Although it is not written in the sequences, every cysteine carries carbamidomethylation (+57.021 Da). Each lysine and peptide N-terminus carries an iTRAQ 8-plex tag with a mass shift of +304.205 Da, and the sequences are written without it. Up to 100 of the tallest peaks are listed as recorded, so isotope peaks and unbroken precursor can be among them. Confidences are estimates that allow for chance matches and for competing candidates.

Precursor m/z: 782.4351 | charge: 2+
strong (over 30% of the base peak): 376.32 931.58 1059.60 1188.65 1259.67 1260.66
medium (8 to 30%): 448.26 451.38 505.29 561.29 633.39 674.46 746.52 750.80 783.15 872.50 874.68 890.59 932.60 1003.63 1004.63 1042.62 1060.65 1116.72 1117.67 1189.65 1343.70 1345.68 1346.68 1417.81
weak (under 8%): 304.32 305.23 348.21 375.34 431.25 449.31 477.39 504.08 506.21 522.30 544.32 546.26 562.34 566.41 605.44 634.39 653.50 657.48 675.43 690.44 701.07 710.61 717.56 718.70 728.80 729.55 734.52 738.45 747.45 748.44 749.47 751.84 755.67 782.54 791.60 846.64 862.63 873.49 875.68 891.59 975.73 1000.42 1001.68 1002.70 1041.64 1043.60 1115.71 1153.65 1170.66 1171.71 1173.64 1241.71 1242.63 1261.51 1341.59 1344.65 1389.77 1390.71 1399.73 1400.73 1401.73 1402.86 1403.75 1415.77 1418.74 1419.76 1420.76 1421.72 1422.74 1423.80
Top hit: AEQGTVLIGSER, 99%
Modifications: only the fixed ones
Elemental formula: C59[13C]7H114N19[15N]O23
Calculated mass: 1562.8571 Da
Error: -0.9 ppm
Share of listed intensity explained: 55%
Observed mass: 1562.856 Da
Peak identities: 304.32 is y(2), 348.21 is a(1), 376.32 is b(1), 431.25 is y(4)-NH3, 448.26 is y(4), 449.31 is y(4) isotope, 477.39 is a(2), 505.29 is b(2), 506.21 is b(2) isotope, 544.32 is y(5)-NH3, 561.29 is y(5), 562.34 is y(5) isotope, 605.44 is a(3), 633.39 is b(3), 634.39 is b(3) isotope, 657.48 is y(6)-NH3, 674.46 is y(6), 675.43 is y(6) isotope, 690.44 is b(4), 791.60 is b(5), 872.50 is b(6)-H2O, 874.68 is y(8), 875.68 is y(8) isotope, 890.59 is b(6), 891.59 is b(6) isotope, 931.58 is y(9), 932.60 is y(9) isotope, 1003.63 is b(7), 1004.63 is b(7) isotope, 1041.64 is y(10)-H2O, 1042.62 is y(10)-NH3, 1043.60 is y(10)-NH3 isotope, 1059.60 is y(10), 1060.65 is y(10) isotope, 1116.72 is b(8), 1117.67 is b(8) isotope, 1170.66 is y(11)-H2O, 1173.64 is b(9), 1188.65 is y(11), 1189.65 is y(11) isotope, 1389.77 is b(11)

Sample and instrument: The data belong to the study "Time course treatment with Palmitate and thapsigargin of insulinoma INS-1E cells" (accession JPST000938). Species of origin: Rattus rattus. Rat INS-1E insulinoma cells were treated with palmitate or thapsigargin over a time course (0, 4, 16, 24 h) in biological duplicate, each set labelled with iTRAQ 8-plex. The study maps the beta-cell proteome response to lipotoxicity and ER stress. Recorded for this sample: material: INS-1E insulinoma cells; strain: INS-1E. For digestion, trypsin was used. The peptide ions were fragmented by CID; the mass spectrometer was LTQ Orbitrap Velos. Expect fragment mass errors of up to 0.5 m/z.